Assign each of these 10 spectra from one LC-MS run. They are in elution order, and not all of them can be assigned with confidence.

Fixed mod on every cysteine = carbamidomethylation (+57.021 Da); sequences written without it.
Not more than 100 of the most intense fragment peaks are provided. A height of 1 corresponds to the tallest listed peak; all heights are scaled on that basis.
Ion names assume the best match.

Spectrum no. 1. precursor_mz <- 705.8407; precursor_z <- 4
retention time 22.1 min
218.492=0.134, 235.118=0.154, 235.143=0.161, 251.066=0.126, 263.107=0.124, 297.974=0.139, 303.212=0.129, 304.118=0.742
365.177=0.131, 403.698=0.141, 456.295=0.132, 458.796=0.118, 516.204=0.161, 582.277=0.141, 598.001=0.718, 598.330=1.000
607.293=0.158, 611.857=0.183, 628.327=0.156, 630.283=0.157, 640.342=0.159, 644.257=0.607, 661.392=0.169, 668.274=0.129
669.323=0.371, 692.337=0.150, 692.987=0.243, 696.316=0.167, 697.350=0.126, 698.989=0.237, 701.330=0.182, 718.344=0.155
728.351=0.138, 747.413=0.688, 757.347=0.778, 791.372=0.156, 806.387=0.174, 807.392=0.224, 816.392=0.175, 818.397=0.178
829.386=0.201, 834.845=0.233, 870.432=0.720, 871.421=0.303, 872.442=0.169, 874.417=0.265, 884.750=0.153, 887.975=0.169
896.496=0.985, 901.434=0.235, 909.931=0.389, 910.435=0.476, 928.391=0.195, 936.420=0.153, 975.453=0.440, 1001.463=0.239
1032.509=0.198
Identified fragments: 669.323 y6+, 806.387 y7+, 403.698 y7++, 874.417 y15++, 909.931 y16++, 975.453 y17++, 516.204 b4+, 644.257 b5+, 757.347 b6+, 870.432 b7+, 1001.463 b8+, 901.434 y16-NH3++, 701.330 precursor-NH3++++, 807.392 y7+ isotope, 910.435 y16++ isotope
Putative peptide: ERDDQLLMAENEKQEALHAAHNEK selected as M+1 - fairly high

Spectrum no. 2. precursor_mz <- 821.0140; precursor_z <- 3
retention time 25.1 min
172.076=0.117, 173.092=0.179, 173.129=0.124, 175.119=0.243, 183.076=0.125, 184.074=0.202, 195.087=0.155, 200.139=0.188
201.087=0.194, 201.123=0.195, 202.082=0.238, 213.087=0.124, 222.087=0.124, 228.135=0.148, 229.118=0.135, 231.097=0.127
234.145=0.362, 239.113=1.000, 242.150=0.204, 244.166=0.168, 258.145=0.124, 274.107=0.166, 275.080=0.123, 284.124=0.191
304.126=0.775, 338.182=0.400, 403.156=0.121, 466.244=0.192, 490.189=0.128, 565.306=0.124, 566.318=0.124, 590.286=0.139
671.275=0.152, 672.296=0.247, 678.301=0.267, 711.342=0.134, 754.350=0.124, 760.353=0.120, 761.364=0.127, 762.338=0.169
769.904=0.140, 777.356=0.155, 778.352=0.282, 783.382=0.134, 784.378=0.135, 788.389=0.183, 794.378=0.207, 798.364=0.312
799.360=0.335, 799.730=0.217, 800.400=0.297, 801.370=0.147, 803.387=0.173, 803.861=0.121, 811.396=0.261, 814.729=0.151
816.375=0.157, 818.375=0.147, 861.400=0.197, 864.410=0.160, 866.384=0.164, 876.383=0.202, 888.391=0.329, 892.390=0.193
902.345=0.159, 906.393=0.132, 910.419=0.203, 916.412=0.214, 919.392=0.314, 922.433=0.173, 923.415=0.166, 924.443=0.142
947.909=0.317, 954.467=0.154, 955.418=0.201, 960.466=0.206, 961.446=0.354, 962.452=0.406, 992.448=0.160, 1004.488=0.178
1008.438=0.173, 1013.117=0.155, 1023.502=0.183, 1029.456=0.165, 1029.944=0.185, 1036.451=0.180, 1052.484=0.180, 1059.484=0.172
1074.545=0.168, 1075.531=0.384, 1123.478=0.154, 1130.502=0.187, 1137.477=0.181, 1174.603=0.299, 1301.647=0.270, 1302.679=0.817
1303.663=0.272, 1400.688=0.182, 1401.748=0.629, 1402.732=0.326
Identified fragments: 671.275 y5+, 1137.477 y9+, 919.392 y17++, 947.909 y18++, 1029.456 y19++, 202.082 b2+, 403.156 b4+, 184.074 b2-H2O+
Putative peptide: NSNSYGSLDLGGASHQNSM(ox)DFDK selected as M+1 - very low

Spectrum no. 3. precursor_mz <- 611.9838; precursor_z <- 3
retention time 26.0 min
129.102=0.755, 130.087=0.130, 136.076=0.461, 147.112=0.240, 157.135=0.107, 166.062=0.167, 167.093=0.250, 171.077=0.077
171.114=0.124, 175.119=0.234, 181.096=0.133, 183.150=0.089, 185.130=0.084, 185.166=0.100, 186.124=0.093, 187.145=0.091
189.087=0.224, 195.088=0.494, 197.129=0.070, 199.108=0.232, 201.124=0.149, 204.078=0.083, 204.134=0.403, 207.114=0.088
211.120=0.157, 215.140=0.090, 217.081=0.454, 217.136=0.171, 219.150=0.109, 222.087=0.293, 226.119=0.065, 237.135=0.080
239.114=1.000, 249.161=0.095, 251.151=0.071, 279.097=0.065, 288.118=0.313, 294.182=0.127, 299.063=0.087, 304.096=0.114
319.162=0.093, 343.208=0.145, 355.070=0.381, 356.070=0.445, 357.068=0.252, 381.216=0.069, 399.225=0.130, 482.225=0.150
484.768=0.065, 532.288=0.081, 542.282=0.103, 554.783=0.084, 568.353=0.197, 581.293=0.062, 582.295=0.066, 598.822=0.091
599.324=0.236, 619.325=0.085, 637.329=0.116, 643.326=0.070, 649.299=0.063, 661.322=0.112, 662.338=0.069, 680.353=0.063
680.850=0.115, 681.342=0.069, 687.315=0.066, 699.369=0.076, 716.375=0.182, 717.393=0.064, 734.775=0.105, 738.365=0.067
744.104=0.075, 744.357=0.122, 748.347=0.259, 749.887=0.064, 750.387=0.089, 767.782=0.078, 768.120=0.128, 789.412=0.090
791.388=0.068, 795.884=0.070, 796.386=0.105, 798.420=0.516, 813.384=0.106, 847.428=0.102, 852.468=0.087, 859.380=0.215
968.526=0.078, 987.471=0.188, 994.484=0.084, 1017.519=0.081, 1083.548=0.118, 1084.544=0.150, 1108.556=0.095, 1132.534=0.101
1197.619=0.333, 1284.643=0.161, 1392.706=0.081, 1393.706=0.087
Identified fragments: 175.119 y1+, 343.208 y3+, 568.353 y5+, 968.526 y9+, 484.768 y9++, 1083.548 y10+, 542.282 y10++, 598.822 y11++, 680.353 y12++, 217.081 b2+, 288.118 b3+, 189.087 a2+, 136.076 immonium Y, 599.324 y11++ isotope, 680.850 y12++ isotope, 1084.544 y10+ isotope
Putative peptide: SEALAYLDTNNAPKPAR selected as M+3 - fairly high

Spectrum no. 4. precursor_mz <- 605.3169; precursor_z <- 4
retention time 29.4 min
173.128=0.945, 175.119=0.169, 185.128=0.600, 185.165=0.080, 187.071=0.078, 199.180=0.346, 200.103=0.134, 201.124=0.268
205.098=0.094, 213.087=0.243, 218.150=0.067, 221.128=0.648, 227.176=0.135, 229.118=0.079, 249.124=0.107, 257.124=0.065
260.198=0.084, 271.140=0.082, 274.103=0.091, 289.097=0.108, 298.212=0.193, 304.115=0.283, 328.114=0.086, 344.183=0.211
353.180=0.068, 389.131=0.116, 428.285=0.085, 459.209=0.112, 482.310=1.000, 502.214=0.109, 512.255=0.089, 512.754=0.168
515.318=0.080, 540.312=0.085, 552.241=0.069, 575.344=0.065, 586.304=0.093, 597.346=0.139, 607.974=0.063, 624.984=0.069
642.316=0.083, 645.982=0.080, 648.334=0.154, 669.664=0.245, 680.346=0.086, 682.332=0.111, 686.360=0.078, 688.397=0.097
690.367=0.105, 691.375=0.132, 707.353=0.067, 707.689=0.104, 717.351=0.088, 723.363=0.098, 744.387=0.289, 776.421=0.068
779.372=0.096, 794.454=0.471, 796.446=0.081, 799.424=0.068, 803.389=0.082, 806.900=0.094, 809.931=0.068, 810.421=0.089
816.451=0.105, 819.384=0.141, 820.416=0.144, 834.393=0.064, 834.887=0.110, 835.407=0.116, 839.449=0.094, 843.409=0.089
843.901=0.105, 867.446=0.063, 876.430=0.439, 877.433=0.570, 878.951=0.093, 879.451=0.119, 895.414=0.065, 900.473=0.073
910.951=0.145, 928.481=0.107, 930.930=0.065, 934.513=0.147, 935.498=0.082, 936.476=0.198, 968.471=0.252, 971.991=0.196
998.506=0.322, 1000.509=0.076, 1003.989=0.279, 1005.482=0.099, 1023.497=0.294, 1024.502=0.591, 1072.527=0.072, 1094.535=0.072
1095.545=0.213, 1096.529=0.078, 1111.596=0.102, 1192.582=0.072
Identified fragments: 218.150 y2+, 809.931 y14++, 910.951 y16++, 968.471 y17++, 645.982 y17+++, 1003.989 y18++, 669.664 y18+++, 707.353 y19+++, 185.128 b2+, 298.212 b3+, 799.424 b8+, 201.124 y2-NH3+, 1072.527 y10-NH3+, 744.387 y13-H2O++, 971.991 y18-CH4SO++, 936.476 b17-H2O++, 707.689 y19+++ isotope
Putative peptide: ALLLADSDLYRPSNGM(ox)RPNVAK selected as M+1 - medium

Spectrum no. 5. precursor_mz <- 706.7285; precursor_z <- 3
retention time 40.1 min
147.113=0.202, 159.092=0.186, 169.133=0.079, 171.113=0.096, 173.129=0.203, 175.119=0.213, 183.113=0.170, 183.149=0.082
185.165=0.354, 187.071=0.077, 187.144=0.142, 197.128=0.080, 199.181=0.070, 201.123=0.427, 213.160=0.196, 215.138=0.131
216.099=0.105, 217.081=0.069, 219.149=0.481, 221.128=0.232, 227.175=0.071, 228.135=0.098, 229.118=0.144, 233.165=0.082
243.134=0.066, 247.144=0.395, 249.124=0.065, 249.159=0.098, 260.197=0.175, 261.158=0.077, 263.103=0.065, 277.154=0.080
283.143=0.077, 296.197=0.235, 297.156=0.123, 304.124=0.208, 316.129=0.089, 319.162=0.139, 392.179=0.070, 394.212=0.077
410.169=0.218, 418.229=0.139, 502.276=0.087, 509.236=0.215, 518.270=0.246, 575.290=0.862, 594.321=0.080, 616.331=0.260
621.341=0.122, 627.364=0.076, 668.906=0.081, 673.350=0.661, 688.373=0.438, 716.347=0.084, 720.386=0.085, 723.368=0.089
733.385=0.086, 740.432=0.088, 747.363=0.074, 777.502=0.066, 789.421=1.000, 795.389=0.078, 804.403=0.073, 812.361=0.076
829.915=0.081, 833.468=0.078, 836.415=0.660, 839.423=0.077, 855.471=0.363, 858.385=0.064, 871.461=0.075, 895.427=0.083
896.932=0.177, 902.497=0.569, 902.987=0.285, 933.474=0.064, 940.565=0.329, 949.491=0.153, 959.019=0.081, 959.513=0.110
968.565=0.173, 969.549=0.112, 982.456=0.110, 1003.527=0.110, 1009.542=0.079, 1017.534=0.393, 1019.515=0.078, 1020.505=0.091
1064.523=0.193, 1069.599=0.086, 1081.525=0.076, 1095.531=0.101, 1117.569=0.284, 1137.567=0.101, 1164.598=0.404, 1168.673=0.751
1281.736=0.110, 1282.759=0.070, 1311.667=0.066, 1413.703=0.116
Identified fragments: 147.113 y1+, 319.162 y3+, 418.229 y4+, 616.331 y6+, 673.350 y7+, 836.415 y8+, 949.491 y9+, 1064.523 y10+, 902.497 y16++, 959.019 y17++, 1009.542 y18++, 201.123 b2+, 777.502 b7+, 940.565 b8+, 1168.673 b10+, 1281.736 b11+, 183.113 b2-H2O+, 296.197 b3-H2O+, 173.129 a2+, 392.179 int(YID), 627.364 int(PRPLY), 959.513 y17++ isotope
Putative peptide: VTIPRPLYIDIYGPTVGDK selected as M+1 - high

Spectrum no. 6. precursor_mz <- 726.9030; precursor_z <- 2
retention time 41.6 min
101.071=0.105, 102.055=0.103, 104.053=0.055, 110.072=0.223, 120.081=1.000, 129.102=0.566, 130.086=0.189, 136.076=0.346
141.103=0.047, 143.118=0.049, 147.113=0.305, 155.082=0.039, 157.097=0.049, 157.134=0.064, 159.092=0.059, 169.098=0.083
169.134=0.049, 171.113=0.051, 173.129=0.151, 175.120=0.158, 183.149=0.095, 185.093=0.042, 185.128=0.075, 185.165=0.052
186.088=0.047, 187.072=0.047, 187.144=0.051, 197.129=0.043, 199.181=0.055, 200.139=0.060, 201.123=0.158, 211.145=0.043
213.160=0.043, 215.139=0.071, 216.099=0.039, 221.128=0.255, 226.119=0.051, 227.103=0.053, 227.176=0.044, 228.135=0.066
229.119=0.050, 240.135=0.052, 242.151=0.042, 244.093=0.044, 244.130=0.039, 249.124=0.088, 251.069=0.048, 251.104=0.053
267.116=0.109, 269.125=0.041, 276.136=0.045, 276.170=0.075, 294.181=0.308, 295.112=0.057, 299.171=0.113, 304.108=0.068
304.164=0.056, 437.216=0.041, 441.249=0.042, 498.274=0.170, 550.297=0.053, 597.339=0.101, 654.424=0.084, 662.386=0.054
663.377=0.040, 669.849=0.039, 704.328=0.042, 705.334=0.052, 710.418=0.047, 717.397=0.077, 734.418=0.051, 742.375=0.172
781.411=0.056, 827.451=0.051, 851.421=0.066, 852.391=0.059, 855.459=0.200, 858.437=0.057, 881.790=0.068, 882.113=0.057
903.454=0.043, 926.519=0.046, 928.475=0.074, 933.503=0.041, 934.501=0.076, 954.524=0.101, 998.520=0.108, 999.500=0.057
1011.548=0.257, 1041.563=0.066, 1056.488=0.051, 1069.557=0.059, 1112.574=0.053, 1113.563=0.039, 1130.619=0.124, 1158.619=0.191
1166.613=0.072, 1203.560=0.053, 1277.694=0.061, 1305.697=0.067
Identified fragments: 147.113 y1+, 294.181 y2+, 441.249 y3+, 498.274 y4+, 597.339 y5+, 710.418 y6+, 742.375 b6+, 855.459 b7+, 954.524 b8+, 1011.548 b9+, 1158.619 b10+, 1305.697 b11+, 129.102 y1-H2O+, 130.086 y1-NH3+, 276.170 y2-H2O+, 269.125 b2-NH3+, 102.055 a1+, 1130.619 a10+, 1277.694 a11+, 717.397 precursor-H2O++, 304.164 int(VGF), 120.081 immonium F
Putative peptide: ERDELVIVGFFK selected as M+1 - high

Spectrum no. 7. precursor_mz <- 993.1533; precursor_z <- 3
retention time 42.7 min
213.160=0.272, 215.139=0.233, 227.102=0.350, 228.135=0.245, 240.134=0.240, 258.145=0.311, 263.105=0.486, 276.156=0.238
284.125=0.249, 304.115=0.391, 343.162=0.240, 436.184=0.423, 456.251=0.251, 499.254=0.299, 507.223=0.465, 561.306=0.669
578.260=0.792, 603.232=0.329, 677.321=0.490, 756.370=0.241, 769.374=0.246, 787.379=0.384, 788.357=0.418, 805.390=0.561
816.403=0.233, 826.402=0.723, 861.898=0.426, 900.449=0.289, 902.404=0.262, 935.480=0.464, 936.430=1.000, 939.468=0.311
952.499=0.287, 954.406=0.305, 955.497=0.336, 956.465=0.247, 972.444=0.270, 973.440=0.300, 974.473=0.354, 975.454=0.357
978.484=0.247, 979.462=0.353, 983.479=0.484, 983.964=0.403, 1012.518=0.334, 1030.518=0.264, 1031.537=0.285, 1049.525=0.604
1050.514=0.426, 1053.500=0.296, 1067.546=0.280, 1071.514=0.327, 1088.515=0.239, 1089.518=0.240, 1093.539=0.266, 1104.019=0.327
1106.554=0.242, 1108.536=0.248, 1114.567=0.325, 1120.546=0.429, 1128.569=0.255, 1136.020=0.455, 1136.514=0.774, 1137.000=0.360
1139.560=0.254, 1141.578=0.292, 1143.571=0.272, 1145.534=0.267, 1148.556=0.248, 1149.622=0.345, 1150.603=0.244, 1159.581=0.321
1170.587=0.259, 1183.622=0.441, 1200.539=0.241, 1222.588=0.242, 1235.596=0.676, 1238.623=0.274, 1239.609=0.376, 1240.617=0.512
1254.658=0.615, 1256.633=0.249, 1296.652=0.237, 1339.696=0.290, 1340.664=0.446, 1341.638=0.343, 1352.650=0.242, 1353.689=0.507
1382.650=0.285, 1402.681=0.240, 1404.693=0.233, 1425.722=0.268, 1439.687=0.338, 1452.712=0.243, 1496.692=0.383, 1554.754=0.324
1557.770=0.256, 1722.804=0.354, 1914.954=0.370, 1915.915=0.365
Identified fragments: 276.156 y2+, 436.184 y3+, 507.223 y4+, 578.260 y5+, 677.321 y6+, 805.390 y7+, 936.430 y8+, 1049.525 y9+, 1120.546 y10+, 1235.596 y11+, 1382.650 y12+, 1439.687 y13+, 1496.692 y14+, 1722.804 y16+, 861.898 y16++, 1183.622 b11+, 1254.658 b12+, 258.145 y2-H2O+, 787.379 y7-H2O+, 788.357 y7-NH3+, 1012.518 b20-NH3++, 1141.578 b22-H2O++, 284.125 int(DAP), 343.162 int(DQV)
Putative peptide: IKDQVISGNLDAPEGGFDALMQVAACEK selected as M+1 - high

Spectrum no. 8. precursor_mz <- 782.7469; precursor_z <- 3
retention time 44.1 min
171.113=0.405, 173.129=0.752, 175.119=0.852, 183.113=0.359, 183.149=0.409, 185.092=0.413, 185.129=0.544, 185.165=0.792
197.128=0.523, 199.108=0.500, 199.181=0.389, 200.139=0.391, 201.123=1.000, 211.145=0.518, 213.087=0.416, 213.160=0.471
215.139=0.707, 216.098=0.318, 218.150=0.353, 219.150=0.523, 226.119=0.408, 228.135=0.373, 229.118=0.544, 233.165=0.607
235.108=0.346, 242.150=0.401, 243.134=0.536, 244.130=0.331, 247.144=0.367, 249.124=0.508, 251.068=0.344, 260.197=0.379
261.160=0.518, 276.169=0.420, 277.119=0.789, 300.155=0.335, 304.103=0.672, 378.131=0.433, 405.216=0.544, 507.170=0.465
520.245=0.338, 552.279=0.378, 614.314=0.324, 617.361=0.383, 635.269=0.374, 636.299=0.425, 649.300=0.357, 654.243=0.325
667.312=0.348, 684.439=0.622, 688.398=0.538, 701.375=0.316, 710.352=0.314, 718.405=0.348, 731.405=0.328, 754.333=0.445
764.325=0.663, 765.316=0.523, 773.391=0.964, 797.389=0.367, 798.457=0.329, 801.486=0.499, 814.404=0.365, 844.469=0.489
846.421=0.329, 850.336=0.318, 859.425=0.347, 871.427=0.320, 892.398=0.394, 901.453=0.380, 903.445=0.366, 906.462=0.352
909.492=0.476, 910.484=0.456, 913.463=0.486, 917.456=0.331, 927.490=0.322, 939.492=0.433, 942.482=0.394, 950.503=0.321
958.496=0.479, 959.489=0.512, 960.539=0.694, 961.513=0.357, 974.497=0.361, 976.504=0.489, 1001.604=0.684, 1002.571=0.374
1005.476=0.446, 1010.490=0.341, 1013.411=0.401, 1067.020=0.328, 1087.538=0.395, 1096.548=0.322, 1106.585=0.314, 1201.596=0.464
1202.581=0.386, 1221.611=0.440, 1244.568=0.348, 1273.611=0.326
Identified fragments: 260.197 y2+, 684.439 y6+, 798.457 y7+, 1087.538 y9+, 1202.581 y10+, 1273.611 y11+, 244.130 b2+, 617.361 b5+, 718.405 b6+, 960.539 b8+, 710.352 b12++, 909.492 y8-H2O+, 910.484 y8-NH3+, 913.463 y16-NH3++, 226.119 b2-H2O+, 701.375 b6-NH3+, 871.427 b15-H2O++
Putative peptide: DKIFLTIELADCQ(deam)NPDIVLK - medium; else DKIFLTIELADCQN(deam)PDIVLK - very low
These differ only in where the modification sits.

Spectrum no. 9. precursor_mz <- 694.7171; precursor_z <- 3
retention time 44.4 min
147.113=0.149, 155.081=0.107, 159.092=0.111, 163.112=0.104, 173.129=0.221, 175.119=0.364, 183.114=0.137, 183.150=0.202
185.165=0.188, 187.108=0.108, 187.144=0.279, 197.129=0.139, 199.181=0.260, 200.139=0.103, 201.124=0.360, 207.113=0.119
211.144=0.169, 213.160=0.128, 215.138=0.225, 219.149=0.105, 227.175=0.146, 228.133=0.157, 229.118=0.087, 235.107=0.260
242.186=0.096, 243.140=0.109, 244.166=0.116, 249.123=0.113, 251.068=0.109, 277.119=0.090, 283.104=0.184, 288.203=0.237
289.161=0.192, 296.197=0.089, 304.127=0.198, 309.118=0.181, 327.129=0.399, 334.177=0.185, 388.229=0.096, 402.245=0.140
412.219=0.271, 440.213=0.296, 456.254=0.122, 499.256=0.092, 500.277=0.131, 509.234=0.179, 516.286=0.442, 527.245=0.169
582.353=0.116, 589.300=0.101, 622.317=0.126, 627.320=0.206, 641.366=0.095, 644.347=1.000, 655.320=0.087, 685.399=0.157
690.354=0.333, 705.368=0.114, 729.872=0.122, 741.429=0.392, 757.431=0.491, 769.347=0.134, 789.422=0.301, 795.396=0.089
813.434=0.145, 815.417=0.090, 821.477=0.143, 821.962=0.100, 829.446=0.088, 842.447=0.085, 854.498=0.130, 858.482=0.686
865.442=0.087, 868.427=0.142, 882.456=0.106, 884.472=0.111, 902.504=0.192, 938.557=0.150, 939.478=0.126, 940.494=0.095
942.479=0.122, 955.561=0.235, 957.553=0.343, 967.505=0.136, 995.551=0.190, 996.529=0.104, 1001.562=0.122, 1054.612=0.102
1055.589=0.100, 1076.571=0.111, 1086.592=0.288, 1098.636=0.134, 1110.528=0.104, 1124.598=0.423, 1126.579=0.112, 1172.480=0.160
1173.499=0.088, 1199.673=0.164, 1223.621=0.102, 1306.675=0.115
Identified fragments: 175.119 y1+, 388.229 y3+, 589.300 y5+, 690.354 y6+, 789.422 y7+, 902.504 y8+, 1001.562 y9+, 213.160 b2+, 868.427 b8+, 185.165 a2+
Putative peptide: LVPMTNPDLVVLVTNSNVR selected as M+1 - fairly high

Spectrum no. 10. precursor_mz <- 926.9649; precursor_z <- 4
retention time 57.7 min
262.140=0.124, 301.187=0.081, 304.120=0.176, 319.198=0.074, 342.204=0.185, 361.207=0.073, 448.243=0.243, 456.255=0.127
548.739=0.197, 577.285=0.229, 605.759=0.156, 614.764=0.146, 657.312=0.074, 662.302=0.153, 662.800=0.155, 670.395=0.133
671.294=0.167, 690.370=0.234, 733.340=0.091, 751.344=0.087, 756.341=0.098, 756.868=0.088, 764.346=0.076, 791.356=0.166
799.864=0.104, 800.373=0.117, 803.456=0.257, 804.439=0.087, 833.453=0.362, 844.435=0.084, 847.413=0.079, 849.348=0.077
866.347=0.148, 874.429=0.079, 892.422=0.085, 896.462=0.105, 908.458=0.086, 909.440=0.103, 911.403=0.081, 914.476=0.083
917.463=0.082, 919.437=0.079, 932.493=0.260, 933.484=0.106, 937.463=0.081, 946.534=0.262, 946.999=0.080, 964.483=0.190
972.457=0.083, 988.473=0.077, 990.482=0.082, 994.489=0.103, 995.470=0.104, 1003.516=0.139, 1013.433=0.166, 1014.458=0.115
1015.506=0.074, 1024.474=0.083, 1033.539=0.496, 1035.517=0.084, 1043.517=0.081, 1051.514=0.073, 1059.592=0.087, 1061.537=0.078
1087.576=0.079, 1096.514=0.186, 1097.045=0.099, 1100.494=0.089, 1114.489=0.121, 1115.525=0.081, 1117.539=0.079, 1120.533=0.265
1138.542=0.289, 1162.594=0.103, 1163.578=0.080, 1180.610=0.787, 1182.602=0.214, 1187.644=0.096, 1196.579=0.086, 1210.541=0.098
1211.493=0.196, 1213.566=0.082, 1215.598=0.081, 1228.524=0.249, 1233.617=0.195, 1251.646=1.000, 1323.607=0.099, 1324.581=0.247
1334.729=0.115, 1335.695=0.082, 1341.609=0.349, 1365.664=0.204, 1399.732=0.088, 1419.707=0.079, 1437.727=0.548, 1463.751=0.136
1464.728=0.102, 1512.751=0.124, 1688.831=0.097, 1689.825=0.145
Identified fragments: 319.198 y3+, 456.255 y4+, 670.395 y6+, 833.453 y7+, 946.534 y8+, 1334.729 y11+, 1463.751 y12+, 896.462 y15++, 1003.516 y17++, 342.204 b3+, 994.489 b9+, 1051.514 b10+, 1138.542 b11+, 1251.646 b12+, 1365.664 b13+, 1512.751 b14+, 756.868 b14++, 301.187 y3-H2O+, 844.435 y14-NH3++, 1120.533 b11-H2O+, 1233.617 b12-H2O+
Putative peptide: DLLITGHEDGSINFWDVSQLEM(ox)QLIYTLHTAK selected as M+1 - high

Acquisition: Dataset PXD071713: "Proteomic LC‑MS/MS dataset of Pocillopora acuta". The analysed material came from Pocillopora acuta. Recorded for this sample: material: whole larvae (pool of 10); time: stage 4 settler. The digesting enzyme was trypsin. The instrument was Q Exactive HF, and the fragmentation method was HCD.